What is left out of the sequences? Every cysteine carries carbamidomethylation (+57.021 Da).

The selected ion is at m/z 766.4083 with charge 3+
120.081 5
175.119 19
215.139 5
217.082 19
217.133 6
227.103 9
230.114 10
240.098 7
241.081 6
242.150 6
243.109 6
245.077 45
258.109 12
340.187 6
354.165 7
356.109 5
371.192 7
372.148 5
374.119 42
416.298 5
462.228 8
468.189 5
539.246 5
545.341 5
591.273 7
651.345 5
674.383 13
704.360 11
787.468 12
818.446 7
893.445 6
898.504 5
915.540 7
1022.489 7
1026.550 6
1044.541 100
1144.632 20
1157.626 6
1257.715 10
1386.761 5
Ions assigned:
175.12: y1
416.30: y3
545.34: y4
674.38: y5
787.47: y6
1144.63: y9
1257.72: y10
1386.76: y11
258.11: b2
371.19: b3
898.50: y7-17
1026.55: y8-17
240.10: b2-18
241.08: b2-17
354.17: b3-17
539.25: b5-17
651.35: b6-18
893.45: b8-18
1022.49: b9-18
230.11: a2
Best candidate: QELQGLNQELTQQIEELKR
Probability correct: 99%
Alternatives: -
Modified residues: none | Cleavages seen: 10 of 18 | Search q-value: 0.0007 | Protein match: Protein lava lamp-like (LOC118263635, A0A9R0CWJ0) | Position in protein: 884-902 | Protein's organism: Spodoptera frugiperda | Stretches of unproven order: Q1-E2, Q4-Q8, T11-Q13, L17-K18

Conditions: Organisms in this study: Spodoptera frugiperda and Trichoplusia ni. Sample details: strain: Sf21; material: cells; extract: tryptic peptides, high pH reversed-phase prefractionated; method: MaxQuant Andromeda peak list, HCD FTMS. Proteins were cut into peptides with trypsin. Note that fragments of known charge are reported as if singly charged.